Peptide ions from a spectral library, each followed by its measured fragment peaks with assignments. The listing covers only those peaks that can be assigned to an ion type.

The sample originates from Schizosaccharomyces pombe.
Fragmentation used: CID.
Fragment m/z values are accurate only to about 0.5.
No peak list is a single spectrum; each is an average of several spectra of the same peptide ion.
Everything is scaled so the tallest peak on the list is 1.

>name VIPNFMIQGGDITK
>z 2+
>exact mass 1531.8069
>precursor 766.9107
Mass,Height,Annotation
590.30,0.03,y6
660.80,1.00,y12^2
718.40,0.02,y7
815.40,0.02,b7
831.40,0.02,y8
962.50,0.03,y9
1320.50,0.08,y12
Estimated confidence: very strong, 99%